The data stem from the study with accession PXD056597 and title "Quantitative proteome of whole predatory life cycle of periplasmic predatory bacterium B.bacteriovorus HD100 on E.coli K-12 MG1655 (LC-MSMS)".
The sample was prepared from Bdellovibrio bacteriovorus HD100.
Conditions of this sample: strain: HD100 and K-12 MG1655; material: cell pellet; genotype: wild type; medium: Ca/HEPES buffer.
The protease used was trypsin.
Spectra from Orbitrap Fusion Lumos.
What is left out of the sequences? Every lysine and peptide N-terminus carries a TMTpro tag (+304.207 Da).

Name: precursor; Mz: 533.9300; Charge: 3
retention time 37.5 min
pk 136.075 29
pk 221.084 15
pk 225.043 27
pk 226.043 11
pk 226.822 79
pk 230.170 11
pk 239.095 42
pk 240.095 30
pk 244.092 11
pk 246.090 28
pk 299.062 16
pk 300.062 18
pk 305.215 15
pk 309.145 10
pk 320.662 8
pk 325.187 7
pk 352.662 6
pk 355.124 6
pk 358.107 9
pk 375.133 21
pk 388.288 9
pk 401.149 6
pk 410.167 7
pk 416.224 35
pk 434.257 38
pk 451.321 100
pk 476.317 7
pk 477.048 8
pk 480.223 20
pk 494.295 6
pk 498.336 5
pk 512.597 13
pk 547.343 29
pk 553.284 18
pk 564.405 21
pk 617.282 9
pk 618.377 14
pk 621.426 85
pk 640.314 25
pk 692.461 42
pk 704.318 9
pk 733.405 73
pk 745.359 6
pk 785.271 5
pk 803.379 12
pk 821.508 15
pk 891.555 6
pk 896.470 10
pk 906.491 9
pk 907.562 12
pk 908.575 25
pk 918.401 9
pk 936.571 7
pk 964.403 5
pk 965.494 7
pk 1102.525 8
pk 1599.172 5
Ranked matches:
1. EIADYSHGM(+15.99)TR - 99%
PTMs: oxidation on M9; Error: -0.1 ppm; Matched intensity: 36%; Bonds covered: 7 of 10; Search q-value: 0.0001; From protein: Peptide methionine sulfoxide reductase MsrB (msrB, Q6MPT4); Location: 87-97
Peak labels: 136.075 -> Imm-Y; 305.215 -> whole tag; 309.145 -> y5++; 320.662 -> y6-CH4SO++; 352.662 -> y6++; 416.224 -> y4-CH4SO; 434.257 -> b1; 480.223 -> y4; 512.597 -> precursor-CH4SO+++; 547.343 -> b2; 553.284 -> y5-CH4SO; 617.282 -> y5; 618.377 -> b3; 640.314 -> y6-CH4SO; 704.318 -> y6; 733.405 -> b4; 803.379 -> y7-CH4SO; 896.470 -> b5; 918.401 -> y8-CH4SO; 964.403 -> y8-H2O; 965.494 -> b6-H2O; 1102.525 -> y10-CH4SO